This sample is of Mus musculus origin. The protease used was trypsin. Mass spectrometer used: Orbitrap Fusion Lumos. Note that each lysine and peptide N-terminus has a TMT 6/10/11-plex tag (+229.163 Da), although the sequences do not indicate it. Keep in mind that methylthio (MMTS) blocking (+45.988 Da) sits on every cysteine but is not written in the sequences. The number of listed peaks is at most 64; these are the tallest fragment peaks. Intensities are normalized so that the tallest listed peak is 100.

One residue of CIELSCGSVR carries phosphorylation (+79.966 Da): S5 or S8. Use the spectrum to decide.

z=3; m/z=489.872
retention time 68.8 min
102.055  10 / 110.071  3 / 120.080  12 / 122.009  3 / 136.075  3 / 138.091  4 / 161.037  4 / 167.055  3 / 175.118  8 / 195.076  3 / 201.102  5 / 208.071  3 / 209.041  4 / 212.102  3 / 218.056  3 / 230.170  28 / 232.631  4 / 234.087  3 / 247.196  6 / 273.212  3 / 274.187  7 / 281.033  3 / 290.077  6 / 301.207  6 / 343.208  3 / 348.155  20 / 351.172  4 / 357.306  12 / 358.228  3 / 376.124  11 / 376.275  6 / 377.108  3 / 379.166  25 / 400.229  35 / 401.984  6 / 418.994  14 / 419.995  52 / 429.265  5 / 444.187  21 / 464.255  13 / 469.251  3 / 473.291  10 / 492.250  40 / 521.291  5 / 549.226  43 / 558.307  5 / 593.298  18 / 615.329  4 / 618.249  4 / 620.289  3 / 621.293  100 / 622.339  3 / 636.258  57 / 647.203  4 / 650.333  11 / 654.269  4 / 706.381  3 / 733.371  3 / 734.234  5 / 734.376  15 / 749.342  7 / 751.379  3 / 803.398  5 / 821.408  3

The modification is located at S8, i.e. CIELSCGS[Phospho]VR. What is seen for y5+ at 647.203 and b5+ at 821.408 fits S8 and does not fit S5.

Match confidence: secure, 99%
Ion assignments: 175.118 y1+, 274.187 y2+, 647.203 y5+, 734.234 y6+, 379.166 b1+, 492.250 b2+, 621.293 b3+, 734.376 b4+, 821.408 b5+, 343.208 y3-H3PO4+, 400.229 y4-H3PO4+, 549.226 y5-H3PO4+, 636.258 y6-H3PO4+, 749.342 y7-H3PO4+, 803.398 b5-H2O+, 351.172 a1+, 464.255 a2+, 593.298 a3+, 706.381 a4+, 102.055 imm E, 230.170 whole tag